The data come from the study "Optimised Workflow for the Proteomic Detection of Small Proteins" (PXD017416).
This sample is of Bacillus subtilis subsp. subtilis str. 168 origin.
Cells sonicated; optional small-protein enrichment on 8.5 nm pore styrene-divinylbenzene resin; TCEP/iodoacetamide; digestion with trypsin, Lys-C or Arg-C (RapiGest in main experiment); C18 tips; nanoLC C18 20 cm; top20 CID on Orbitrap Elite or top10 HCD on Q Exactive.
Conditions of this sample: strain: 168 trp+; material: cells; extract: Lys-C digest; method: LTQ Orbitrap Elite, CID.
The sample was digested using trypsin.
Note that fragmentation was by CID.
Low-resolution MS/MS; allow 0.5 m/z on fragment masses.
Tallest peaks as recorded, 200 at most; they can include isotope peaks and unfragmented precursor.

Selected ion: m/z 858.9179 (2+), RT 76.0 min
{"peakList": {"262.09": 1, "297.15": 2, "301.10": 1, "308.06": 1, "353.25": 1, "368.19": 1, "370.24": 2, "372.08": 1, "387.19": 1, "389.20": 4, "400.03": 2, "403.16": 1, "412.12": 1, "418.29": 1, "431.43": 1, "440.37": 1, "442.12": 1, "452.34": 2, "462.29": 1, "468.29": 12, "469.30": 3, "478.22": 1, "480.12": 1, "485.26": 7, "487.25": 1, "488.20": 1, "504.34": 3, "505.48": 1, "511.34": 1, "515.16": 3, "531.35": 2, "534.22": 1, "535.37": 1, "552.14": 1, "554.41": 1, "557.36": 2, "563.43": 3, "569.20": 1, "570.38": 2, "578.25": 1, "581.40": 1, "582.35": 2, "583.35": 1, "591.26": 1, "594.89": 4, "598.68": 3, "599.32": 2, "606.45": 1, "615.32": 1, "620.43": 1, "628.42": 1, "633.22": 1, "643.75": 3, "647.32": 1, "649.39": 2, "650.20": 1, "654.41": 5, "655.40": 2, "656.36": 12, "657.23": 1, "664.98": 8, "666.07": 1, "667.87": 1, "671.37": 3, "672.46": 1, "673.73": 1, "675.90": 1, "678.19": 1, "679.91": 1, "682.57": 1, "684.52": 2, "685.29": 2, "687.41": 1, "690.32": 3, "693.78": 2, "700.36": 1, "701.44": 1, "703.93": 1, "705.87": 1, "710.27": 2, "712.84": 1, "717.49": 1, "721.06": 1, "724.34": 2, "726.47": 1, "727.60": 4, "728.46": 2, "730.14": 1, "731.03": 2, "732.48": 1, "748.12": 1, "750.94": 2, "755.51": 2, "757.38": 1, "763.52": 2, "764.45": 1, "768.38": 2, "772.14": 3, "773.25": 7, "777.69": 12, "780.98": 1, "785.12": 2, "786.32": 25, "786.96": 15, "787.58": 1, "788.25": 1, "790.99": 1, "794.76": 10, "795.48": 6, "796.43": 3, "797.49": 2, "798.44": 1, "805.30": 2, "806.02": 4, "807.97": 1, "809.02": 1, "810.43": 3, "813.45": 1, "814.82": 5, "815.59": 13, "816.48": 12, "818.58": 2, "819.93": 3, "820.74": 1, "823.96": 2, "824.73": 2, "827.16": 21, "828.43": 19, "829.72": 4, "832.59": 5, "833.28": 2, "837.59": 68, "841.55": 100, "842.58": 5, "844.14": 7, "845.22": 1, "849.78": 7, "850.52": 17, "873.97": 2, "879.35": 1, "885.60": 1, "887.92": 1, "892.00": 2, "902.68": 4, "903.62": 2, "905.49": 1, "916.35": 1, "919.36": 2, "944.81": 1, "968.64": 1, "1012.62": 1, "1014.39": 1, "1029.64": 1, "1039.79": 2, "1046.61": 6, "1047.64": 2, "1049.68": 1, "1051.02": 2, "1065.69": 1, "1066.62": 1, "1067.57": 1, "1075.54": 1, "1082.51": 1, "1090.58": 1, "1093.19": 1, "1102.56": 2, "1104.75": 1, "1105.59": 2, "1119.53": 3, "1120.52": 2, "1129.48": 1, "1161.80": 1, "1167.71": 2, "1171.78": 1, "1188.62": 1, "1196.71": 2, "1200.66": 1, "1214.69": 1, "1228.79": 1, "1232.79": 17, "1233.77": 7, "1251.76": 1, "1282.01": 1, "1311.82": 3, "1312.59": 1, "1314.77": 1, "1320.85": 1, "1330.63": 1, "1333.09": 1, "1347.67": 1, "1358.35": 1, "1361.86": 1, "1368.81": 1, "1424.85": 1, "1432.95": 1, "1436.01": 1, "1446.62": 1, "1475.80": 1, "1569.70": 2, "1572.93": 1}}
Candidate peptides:
1. [+43.0058]-RAVDADRAWEDLEK (prob. 80%)
Neutral mass: 1715.821 Da
Matched peaks: 389.20 = y3 | 468.29 = b4-NH3 | 469.30 = b4-NH3 isotope | 485.26 = b4 | 504.34 = y4 | 505.48 = y4 isotope | 654.41 = b6-NH3 | 655.40 = b6-NH3 isotope | 671.37 = b6 | 672.46 = b6 isotope | 786.32 = b13^2+ | 810.43 = b7-NH3 | 827.16 = b7 | 1046.61 = y8 | 1047.64 = y8 isotope | 1232.79 = y10 | 1233.77 = y10 isotope